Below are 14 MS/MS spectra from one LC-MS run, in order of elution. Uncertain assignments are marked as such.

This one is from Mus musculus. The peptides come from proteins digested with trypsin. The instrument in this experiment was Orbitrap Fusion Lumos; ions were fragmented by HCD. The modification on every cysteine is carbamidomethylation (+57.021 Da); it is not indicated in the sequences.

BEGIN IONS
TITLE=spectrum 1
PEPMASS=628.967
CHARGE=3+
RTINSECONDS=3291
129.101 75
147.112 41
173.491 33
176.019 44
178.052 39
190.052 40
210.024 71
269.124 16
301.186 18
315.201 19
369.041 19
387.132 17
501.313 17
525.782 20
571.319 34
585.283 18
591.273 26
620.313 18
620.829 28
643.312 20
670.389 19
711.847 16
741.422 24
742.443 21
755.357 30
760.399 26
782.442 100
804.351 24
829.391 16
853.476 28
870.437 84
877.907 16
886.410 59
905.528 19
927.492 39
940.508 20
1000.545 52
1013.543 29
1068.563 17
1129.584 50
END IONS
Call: LN[+0.9840]FSHGTHEYHAETIK, probability 70%; or anything else, probability 30%
Peak identities: 129.101 (y1-H2O) | 147.112 (y1) | 591.273 (y15+++) | 643.312 (y11++) | 711.847 (y12++) | 755.357 (y13++) | 804.351 (b14-H2O++) | 877.907 (y15-NH3++) | 886.410 (y15++)

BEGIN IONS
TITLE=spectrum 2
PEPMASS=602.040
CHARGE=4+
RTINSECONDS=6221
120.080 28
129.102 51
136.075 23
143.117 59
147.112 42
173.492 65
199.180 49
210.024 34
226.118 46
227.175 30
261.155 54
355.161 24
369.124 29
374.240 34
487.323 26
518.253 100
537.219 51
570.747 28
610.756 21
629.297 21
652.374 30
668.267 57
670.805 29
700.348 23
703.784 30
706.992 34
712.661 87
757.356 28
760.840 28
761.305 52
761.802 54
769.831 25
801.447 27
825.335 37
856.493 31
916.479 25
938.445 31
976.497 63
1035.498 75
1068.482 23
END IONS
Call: VGIPQEHVDHDDFDAN[+0.9840]QLLNK, probability 80%; or VGIPQEHVDHDDFDANQ[+0.9840]LLNK, probability 5%; or anything else, probability 15%
Localization is not certain.
Peak identities for the first candidate: 120.080 (imm. F) | 129.102 (a2) | 147.112 (y1) | 261.155 (y2) | 355.161 (PQE internal) | 374.240 (y3) | 487.323 (y4) | 712.661 (y18+++) | 801.447 (y7) | 916.479 (y8) | 1068.482 (y18++)

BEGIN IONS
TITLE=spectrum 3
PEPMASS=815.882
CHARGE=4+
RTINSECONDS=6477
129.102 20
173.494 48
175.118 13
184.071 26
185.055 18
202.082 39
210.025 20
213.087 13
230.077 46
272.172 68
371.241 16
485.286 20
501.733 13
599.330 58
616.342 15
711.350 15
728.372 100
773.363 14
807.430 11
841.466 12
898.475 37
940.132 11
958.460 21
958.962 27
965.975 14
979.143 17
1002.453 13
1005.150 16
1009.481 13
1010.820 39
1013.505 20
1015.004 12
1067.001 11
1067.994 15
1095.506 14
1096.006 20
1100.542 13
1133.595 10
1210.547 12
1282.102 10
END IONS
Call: NDPDAGKEFEQIEQLKSDDSN[+0.9840]GIENNVPR isolated at M+1, probability 90%
Mods: deamidation on N21
Peak identities: 175.118 (y1) | 202.082 (a2) | 213.087 (DP internal) | 230.077 (b2) | 272.172 (y2) | 371.241 (y3) | 485.286 (y4) | 599.330 (y5) | 711.350 (y6-NH3) | 728.372 (y6) | 773.363 (y14++) | 841.466 (y7) | 898.475 (y8) | 940.132 (y25+++) | 958.460 (y17++) | 958.962 (y17++ iso1) | 1010.820 (y27+++) | 1013.505 (y9) | 1015.004 (y18++) | 1100.542 (y10)

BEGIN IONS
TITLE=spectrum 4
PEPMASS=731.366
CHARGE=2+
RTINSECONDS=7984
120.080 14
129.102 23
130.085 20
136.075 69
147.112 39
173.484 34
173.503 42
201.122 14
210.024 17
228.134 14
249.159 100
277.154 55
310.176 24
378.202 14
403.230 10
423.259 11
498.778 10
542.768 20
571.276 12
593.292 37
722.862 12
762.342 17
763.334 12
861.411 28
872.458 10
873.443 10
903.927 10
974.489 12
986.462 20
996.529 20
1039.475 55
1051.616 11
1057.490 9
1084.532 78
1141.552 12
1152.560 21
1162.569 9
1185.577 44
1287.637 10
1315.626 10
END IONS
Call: YITPDQLADLYK and a sodium ion in place of a proton (+21.982 Da), position not fixed by the fragments, probability 90%
Peak identities: 129.102 (y1-H2O) | 130.085 (y1-NH3) | 136.075 (imm. Y) | 147.112 (y1) | 249.159 (a2) | 277.154 (b2) | 310.176 (y2) | 378.202 (b3) | 423.259 (y3) | 542.768 (y9++) | 593.292 (y10++) | 722.862 (precursor-NH3++) | 872.458 (y7) | 1039.475 (b9) | 1084.532 (y9) | 1152.560 (b10) | 1185.577 (y10) | 1315.626 (b11)

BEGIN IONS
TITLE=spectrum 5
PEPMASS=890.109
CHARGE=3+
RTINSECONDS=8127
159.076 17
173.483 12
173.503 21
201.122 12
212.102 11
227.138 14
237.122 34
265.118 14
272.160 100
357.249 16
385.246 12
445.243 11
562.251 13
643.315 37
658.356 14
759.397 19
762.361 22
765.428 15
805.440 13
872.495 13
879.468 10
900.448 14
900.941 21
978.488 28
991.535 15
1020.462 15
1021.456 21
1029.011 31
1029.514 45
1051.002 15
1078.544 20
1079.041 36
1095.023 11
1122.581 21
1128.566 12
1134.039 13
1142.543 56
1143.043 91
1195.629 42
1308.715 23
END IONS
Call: TGLIPSN[+0.9840]YVAEQAESIDNPLHEAAK, probability 50%; or TGLIPSNYVAEQ[+0.9840]AESIDNPLHEAAK, probability 5%; or anything else, probability 45%
Localization is not certain.
Peak identities for the first candidate: 159.076 (b2) | 201.122 (y2-NH3) | 272.160 (b3) | 357.249 (a4) | 385.246 (b4) | 562.251 (PSN[+0.9840]YV internal) | 765.428 (y7) | 879.468 (y8) | 1128.566 (b11-H2O) | 1134.039 (y21-NH3++) | 1142.543 (y21++) | 1143.043 (y21++ iso1)

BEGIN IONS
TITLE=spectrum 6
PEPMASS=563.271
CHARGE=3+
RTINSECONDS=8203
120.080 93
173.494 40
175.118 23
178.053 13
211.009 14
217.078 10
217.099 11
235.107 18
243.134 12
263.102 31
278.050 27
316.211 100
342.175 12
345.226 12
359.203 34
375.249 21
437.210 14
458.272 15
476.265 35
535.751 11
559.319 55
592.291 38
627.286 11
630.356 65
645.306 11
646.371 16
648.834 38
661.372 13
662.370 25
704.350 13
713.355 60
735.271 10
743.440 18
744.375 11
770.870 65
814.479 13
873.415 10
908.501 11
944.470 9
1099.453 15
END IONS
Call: FDEILEASDGIMVAR with a sodium ion in place of a proton (+21.982 Da); the site is not settled, probability 90%
Peak identities: 120.080 (imm. F) | 175.118 (y1) | 235.107 (a2) | 243.134 (EI internal) | 263.102 (b2) | 345.226 (y3) | 476.265 (y4) | 535.751 (y10++) | 592.291 (y11++) | 646.371 (y6) | 648.834 (y12++) | 704.350 (y13-H2O++) | 713.355 (y13++) | 770.870 (y14++) | 1099.453 (b10)

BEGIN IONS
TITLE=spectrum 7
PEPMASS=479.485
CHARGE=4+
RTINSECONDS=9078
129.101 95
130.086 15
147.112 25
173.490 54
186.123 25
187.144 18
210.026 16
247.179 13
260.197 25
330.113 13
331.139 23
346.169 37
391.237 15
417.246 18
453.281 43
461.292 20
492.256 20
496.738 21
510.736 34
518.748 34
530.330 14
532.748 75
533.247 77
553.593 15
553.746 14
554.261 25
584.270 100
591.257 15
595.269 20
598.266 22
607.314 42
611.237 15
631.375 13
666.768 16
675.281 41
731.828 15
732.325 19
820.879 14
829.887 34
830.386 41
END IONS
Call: no confident match

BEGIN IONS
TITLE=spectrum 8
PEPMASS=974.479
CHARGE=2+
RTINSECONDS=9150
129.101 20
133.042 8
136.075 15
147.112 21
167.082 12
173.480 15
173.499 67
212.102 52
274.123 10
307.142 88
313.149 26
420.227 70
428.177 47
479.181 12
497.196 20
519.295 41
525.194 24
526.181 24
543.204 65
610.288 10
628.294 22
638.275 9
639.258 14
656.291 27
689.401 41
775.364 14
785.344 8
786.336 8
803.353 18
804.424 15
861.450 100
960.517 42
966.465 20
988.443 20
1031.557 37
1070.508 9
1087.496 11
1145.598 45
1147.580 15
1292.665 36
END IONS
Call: PNTDDLFNAVGDGIVLCK, probability 99%
Mods: only the fixed ones
Peak identities: 129.101 (y1-H2O) | 133.042 (imm. C(cam)) | 147.112 (y1) | 212.102 (b2) | 274.123 (LC internal) | 307.142 (y2) | 313.149 (b3) | 420.227 (y3) | 428.177 (b4) | 519.295 (y4) | 525.194 (b5-H2O) | 526.181 (b5-NH3) | 543.204 (b5) | 628.294 (a6) | 638.275 (b6-H2O) | 639.258 (b6-NH3) | 656.291 (b6) | 689.401 (y6) | 775.364 (a7) | 785.344 (b7-H2O) | 786.336 (b7-NH3) | 803.353 (b7) | 804.424 (y7) | 861.450 (y8) | 960.517 (y9) | 988.443 (b9) | 1031.557 (y10) | 1087.496 (b10) | 1145.598 (y11) | 1292.665 (y12)

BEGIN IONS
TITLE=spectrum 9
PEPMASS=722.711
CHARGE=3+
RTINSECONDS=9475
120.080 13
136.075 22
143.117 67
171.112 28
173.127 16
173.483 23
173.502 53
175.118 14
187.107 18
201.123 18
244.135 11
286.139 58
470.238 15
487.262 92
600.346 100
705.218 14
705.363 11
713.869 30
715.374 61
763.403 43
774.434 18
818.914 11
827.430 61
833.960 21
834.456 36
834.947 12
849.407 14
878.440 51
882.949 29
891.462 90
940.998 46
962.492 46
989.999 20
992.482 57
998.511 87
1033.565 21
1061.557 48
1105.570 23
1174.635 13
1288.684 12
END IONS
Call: unidentified

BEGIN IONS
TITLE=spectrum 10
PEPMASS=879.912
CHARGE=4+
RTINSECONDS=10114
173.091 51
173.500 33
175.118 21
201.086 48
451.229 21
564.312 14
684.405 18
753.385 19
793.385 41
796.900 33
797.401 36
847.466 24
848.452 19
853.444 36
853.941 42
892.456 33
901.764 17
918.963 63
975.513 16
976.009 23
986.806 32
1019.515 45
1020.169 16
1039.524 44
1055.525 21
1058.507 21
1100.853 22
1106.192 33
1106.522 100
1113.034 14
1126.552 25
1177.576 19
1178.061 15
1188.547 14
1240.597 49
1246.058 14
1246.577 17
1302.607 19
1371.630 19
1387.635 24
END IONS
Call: AEGSDVANAVLDGADCIMLSGETAKGDYPLEAVR + a sodium ion in place of a proton (+21.982 Da) (site open), probability 40%; or anything else, probability 60%
Peak identities: 173.091 (a2) | 175.118 (y1) | 201.086 (b2) | 684.405 (y6) | 753.385 (y14++) | 796.900 (y15++) | 797.401 (y15++ iso1) | 847.466 (y7) | 853.444 (y16++) | 853.941 (y16++ iso1) | 918.963 (y17++) | 975.513 (y18++) | 976.009 (y18++ iso1) | 986.806 (y28+++) | 1019.515 (y9) | 1055.525 (y19++) | 1106.192 (y32+++) | 1106.522 (y32+++ iso1) | 1113.034 (y20++)

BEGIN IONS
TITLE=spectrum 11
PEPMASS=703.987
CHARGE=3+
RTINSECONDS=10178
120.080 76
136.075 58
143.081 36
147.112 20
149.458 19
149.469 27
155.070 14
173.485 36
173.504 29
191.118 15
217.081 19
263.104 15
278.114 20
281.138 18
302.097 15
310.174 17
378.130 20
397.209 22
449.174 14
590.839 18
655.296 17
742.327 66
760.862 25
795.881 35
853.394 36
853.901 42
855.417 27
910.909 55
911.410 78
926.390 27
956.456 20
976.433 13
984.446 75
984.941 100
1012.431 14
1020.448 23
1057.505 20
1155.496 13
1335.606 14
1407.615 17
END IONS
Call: AAFDDAIAELDTLSEESYK plus a sodium ion in place of a proton (+21.982 Da), site not determined, probability 90%
Peak identities: 120.080 (imm. F) | 136.075 (imm. Y) | 143.081 (b2) | 147.112 (y1) | 217.081 (DT internal) | 263.104 (FD internal) | 302.097 (DDA internal) | 310.174 (y2) | 378.130 (FDD internal) | 397.209 (y3) | 655.296 (y5) | 742.327 (y6) | 795.881 (y14++) | 853.394 (y15++) | 853.901 (y15++ iso1) | 855.417 (y7) | 910.909 (y16++) | 911.410 (y16++ iso1) | 926.390 (b9) | 956.456 (y8) | 984.446 (y17++) | 984.941 (y17++ iso1) | 1335.606 (y11)

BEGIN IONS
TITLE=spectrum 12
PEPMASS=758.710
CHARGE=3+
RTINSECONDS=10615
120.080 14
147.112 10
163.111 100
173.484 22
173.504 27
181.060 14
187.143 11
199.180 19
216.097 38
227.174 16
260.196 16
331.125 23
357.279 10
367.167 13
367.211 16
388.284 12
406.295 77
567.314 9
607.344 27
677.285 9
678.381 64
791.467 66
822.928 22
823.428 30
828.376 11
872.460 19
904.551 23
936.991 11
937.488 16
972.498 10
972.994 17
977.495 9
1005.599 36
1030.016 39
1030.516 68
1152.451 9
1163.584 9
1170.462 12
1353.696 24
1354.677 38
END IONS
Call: SQDAEVGDGTTSVTLLAAEFLK with a sodium ion in place of a proton (+21.982 Da); the site is not settled, probability 90%
Peak identities: 120.080 (imm. F) | 147.112 (y1) | 199.180 (LL-CO internal) | 216.097 (b2) | 227.174 (LL internal) | 260.196 (y2) | 331.125 (b3) | 607.344 (y5) | 678.381 (y6) | 791.467 (y7) | 822.928 (y16++) | 823.428 (y16++ iso1) | 872.460 (y17++) | 904.551 (y8) | 936.991 (y18++) | 937.488 (y18++ iso1) | 972.498 (y19++) | 972.994 (y19++ iso1) | 1005.599 (y9) | 1030.016 (y20++) | 1030.516 (y20++ iso1) | 1152.451 (b12-H2O) | 1170.462 (b12)

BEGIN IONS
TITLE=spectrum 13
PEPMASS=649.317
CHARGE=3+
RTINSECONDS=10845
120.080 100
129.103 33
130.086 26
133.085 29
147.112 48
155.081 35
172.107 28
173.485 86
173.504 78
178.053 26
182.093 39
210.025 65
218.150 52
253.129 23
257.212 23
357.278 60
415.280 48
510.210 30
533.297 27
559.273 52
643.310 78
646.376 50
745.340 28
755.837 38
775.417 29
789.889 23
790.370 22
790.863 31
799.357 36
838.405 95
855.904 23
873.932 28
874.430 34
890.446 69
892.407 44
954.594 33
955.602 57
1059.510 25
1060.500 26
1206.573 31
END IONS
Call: QAAPCVLFFDELDSIAK and a sodium ion in place of a proton (+21.982 Da), position not fixed by the fragments, probability 90%
Peak identities: 120.080 (imm. F) | 129.103 (y1-H2O) | 130.086 (y1-NH3) | 147.112 (y1) | 172.107 (a2) | 182.093 (b2-H2O) | 218.150 (y2) | 253.129 (b3-H2O) | 510.210 (b5-H2O) | 533.297 (y5) | 559.273 (y14+++) | 643.310 (precursor-H2O+++) | 646.376 (y6) | 775.417 (y7) | 789.889 (y13++) | 838.405 (y14++) | 873.932 (y15++) | 874.430 (y15++ iso1) | 1059.510 (y9) | 1206.573 (y10)

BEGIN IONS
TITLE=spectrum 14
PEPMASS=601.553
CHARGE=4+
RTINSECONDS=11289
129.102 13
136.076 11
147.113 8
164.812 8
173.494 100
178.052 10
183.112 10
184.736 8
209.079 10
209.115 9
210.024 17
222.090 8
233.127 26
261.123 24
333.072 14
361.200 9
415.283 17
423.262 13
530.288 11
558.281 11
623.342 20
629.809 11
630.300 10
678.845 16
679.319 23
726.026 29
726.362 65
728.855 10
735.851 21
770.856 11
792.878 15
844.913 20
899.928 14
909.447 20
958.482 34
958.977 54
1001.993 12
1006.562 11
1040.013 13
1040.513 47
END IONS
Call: GAVPYVQAFDSLLANPVAEYLK + a calcium ion in place of two protons (+37.947 Da) (site open), probability 40%; or anything else, probability 60%
Peak identities: 129.102 (y1-H2O) | 136.076 (imm. Y) | 147.113 (y1) | 423.262 (y3) | 623.342 (y5) | 844.913 (y15++) | 958.482 (y17++) | 958.977 (y17++ iso1) | 1040.013 (y18++)